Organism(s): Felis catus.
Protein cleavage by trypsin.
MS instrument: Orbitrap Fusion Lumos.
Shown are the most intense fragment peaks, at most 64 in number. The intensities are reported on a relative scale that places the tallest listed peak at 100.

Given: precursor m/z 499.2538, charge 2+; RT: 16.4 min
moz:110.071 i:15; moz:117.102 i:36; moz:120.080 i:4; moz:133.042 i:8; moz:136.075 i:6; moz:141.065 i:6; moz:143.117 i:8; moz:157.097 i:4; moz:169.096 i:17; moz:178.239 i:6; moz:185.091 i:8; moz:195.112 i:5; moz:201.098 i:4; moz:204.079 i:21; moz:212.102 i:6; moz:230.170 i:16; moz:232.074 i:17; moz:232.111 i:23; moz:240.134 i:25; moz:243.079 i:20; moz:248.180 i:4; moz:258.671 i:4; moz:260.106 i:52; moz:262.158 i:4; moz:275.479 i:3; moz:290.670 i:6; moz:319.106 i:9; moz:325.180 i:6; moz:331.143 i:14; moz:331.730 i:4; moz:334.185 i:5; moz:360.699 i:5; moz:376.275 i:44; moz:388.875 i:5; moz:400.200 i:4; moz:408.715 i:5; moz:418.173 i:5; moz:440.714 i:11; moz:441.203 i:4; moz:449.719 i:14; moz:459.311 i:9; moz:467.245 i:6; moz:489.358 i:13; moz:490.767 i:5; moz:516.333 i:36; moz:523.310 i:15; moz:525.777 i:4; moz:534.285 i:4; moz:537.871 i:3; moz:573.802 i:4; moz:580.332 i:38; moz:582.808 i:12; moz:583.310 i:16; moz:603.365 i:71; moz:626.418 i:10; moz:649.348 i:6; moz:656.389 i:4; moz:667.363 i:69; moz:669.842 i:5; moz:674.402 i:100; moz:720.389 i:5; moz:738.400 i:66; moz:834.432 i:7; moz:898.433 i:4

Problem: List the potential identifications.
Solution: VC(cam)ASGM(ox)K(tmt) - very strong, 99%

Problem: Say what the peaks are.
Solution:
y1 376.275
y2 523.310
y3 580.332
y4 667.363
y4^2 334.185
y5 738.400
y6 898.433
y6^2 449.719
b2 260.106
b3 331.143
b4 418.173
y2-64 459.311
y3-64 516.333
y4-64 603.365
y4-18 649.348
y4-18^2 325.180
y5-64 674.402
y5-18 720.389
y5-18^2 360.699
y6-64 834.432
y6-18^2 440.714
y6-17^2 441.203
a2 232.111
internal-C(cam)AS 319.106
imm(C(cam)) 133.042
whole tag 230.170

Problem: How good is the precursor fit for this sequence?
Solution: With a calculated m/z of 499.2540, the error comes to -0.5 ppm.